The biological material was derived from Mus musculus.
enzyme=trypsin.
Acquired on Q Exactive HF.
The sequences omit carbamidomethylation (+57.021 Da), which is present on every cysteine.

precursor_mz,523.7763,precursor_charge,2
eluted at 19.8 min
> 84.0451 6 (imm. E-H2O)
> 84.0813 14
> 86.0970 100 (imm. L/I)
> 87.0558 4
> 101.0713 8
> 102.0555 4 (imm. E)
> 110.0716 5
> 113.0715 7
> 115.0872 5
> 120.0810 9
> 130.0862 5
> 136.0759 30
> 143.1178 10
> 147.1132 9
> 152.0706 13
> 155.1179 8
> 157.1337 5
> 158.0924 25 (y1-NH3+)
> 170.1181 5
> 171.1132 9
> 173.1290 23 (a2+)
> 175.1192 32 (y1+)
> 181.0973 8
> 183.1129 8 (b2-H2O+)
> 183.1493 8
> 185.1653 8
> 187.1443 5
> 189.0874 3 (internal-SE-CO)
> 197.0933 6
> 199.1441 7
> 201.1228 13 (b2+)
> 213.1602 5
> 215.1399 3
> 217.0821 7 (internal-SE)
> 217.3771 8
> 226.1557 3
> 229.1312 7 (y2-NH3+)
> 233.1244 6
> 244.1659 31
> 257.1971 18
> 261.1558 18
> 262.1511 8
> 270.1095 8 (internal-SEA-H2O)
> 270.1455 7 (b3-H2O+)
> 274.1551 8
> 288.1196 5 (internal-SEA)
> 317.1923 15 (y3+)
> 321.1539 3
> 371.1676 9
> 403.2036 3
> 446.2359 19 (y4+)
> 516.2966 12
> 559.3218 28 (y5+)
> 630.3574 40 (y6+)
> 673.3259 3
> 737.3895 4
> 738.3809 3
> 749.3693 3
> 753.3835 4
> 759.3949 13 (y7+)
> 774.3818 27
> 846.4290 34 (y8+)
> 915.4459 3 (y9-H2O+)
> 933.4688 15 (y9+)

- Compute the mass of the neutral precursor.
  1045.538 Da. Working: subtract the proton mass 1.00728 from the m/z, then multiply by 2.

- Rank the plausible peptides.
  LSSEALEAAR
ID confidence: near certain

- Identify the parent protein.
  Large ribosomal subunit protein uL16-like (Rpl10l, P86048), residues 60 to 69 (not unique: other genes encoding it, 3).

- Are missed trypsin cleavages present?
  No.

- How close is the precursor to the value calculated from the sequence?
  That is an error of -2.2 ppm, since the calculated m/z is 523.7775.

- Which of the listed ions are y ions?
  y1, y3, y4, y5, y6, y7, y8 and y9.